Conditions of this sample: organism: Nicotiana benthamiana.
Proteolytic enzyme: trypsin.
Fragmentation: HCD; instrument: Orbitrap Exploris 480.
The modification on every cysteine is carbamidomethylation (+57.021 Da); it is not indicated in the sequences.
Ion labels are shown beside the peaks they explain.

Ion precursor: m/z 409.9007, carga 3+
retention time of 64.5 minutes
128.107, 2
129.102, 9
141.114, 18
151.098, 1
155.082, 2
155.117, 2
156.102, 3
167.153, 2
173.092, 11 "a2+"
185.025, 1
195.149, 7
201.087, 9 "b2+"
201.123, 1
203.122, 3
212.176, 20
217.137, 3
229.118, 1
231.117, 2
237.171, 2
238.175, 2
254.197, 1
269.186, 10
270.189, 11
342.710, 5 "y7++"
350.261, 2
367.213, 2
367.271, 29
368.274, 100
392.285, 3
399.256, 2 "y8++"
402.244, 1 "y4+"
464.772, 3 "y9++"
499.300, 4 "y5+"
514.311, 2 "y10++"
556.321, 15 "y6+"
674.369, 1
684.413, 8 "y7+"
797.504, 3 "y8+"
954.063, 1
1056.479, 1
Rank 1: AEVMIKGPGLGR
Estimated probability: 0.99
Modifications: none
Theoretical neutral mass: 1226.6805 Da
Precursor mass error: -0.2 ppm
Cleavages seen: 7 of 11
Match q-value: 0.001
Neutral mass: 1226.680 Da